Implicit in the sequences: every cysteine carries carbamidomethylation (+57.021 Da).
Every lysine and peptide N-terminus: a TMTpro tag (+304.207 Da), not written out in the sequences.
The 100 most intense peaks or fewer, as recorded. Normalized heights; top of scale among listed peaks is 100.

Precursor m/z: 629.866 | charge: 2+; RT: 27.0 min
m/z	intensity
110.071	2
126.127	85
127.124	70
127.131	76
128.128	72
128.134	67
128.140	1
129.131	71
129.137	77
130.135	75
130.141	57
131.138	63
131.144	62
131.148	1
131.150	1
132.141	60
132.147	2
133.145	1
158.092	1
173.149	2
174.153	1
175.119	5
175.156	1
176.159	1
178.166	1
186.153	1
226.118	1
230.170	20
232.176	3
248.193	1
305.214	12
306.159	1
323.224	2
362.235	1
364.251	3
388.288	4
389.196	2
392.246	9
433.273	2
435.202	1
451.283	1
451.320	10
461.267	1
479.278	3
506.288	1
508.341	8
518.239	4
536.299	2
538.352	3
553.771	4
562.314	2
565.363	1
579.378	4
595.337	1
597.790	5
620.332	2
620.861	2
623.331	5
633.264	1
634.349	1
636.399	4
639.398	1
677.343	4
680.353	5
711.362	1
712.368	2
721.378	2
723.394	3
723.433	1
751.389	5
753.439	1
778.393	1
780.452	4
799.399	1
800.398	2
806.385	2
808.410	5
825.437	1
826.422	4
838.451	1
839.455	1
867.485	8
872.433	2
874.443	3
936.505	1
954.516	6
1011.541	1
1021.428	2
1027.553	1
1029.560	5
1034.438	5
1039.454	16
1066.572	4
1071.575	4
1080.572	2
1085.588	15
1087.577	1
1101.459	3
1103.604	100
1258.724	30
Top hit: SSGSANK
Conf.: 99%
Modifications: only the fixed ones; Intensity explained: 76%; Bond coverage: 6 of 6; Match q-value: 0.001; Source protein: Ral GTPase activating protein, alpha subunit 1 (Ralgapa1, A0A2I3BRX9); Species: Mus musculus; Residues the ladder does not order: none
Fragment assignments: tag reporter = 126.127, tag reporter = 129.137, tag reporter = 127.131, tag reporter = 130.135, tag reporter = 128.128, tag reporter = 129.131, tag reporter = 127.124, tag reporter = 128.134, tag reporter = 131.138, tag reporter = 131.144, tag reporter = 132.141, tag reporter = 130.141, precursor = 1258.724, whole tag = 305.214, y1 = 451.320, b1 = 392.246, y6 = 867.485, b6 = 808.410, b4 = 623.331, y3 = 636.399, y5 = 780.452, b2 = 479.278, a1 = 364.251, b3 = 536.299, precursor-H2O(2+) = 620.861, tag reporter = 132.147, a2 = 451.283, y4 = 723.433, a4 = 595.337, tag reporter = 133.145, y2 = 565.363, tag reporter = 128.140, tag reporter = 131.148, b2-H2O = 461.267, tag reporter = 131.150

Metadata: The sample derives from Mus musculus. Recorded for this sample: material: chondrocytes; extract: total protein (unenriched); fraction: 05. Digestion: trypsin. Data were collected on Orbitrap Fusion Lumos.